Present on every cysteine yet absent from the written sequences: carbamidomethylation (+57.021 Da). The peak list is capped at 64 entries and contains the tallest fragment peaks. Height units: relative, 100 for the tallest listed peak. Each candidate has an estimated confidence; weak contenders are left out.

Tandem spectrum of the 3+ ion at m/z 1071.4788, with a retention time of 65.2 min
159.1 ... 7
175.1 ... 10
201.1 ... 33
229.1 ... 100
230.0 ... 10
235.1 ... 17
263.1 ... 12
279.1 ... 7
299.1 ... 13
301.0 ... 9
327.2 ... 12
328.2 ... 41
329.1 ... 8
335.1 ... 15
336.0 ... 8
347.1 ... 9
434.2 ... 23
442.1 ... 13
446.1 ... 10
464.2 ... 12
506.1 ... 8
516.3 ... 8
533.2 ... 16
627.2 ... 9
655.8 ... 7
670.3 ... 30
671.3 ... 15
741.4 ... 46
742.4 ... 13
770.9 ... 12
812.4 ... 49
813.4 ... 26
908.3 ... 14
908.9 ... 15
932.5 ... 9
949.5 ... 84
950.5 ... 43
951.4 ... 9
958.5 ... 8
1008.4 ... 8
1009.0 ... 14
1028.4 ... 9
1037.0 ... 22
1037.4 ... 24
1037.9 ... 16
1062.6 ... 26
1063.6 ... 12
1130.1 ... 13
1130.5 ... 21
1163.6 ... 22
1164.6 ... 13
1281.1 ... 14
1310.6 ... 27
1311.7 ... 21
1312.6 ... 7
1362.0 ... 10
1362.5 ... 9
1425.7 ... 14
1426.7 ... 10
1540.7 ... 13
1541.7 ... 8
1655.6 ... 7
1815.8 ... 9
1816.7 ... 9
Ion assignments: 175.1 = y1 +R, 335.1 = y2 +C, 434.2 = y3 +V, 533.2 = y4 +V, 670.3 = y5 +H, 741.4 = y6 +A, 812.4 = y7 +A, 949.5 = y8 +H, 1062.6 = y9 +I, 1163.6 = y10 +T, 1310.6 = y11 +F, 655.8 = y11++, 1425.7 = y12 +D, 1540.7 = y13 +D, 770.9 = y13++, 1815.8 = y15 +CD, 1009.0 = y17++ +TV, 1037.4 = y18++ +G, 1130.5 = y19++ +W, 1362.0 = y23++, 229.1 = b2 +VE, 328.2 = b3 +V, 516.3 = y4-NH3, 201.1 = a2, 908.3 = y15++ or y23+++, 1028.4 = y18-NH3++ or y18-H2O++, 159.1 = W immonium, 671.3 = y5 13C, 742.4 = y6 13C, 813.4 = y7 13C, 950.5 = y8 13C, 1063.6 = y9 13C, 1164.6 = y10 13C, 1311.7 = y11 13C, 1426.7 = y12 13C, 1541.7 = y13 13C, 1816.7 = y15 13C
Peptide matches:
1) VEVYYDGQWGTVCDDDFTIHAAHVVCR - confident
PTMs: only the fixed ones; Formula: C141H202N38O45S2; Error: +0.6 ppm; Explained intensity: 74%; Bond coverage: 20 of 26; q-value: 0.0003

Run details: Digestion protease: trypsin. The fragmentation method was HCD. Fragment masses are of low resolution, good to about 0.5 m/z.